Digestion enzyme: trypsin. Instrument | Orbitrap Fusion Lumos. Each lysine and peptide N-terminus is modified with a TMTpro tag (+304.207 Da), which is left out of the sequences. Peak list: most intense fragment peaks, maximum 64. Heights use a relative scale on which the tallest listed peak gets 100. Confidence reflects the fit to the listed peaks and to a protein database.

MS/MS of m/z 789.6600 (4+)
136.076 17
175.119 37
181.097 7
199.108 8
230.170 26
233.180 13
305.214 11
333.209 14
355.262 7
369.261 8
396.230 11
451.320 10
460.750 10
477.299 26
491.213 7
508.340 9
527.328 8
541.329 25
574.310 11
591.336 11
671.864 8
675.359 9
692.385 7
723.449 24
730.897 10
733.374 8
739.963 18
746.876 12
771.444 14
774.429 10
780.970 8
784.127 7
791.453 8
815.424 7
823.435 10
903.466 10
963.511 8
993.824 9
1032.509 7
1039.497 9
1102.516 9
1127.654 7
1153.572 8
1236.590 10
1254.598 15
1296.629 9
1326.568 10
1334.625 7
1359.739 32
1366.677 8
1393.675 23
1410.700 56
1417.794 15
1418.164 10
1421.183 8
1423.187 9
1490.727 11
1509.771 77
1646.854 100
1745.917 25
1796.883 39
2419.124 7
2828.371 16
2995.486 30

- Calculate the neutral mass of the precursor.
  3154.611 Da, where the mass equals 4 times (m/z − 1.00728).

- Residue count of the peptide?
  Residues: 21.

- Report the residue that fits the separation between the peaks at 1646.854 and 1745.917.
  The gap equals 99.063 and corresponds to valine (V), which has a residue mass of 99.068.

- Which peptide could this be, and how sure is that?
  KSEQYDTADVPTYEEVTPYRR
Confidence: almost certain

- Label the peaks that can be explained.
  136.076 (imm. Y), 175.119 (y1), 181.097 (int(PT-H2O)), 199.108 (int(PT)), 305.214 (intact tag), 369.261 (b1²⁺), 396.230 (y6²⁺), 460.750 (y7²⁺), 477.299 (b3²⁺), 491.213 (int(PTYE)), 541.329 (b4²⁺), 574.310 (y4-NH3), 591.336 (y4), 671.864 (b6-NH3²⁺), 675.359 (y5-NH3), 692.385 (y5), 730.897 (b7²⁺), 746.876 (y12-NH3²⁺), 774.429 (y6-NH3), 791.453 (y6), 903.466 (y7-NH3), 963.511 (b12-H2O²⁺), 1032.509 (y8-NH3), 1296.629 (y10-NH3), 1359.739 (b6), 1393.675 (y11-NH3), 1410.700 (y11), 1509.771 (y12), 1646.854 (b9), 1745.917 (b10), 1796.883 (y15), 2419.124 (y20)

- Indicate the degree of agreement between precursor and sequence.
  Since the calculated m/z is 789.6590, the error works out to +1.3 ppm.

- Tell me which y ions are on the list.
  y1, y4, y5, y6, y7, y11, y12, y15 and y20.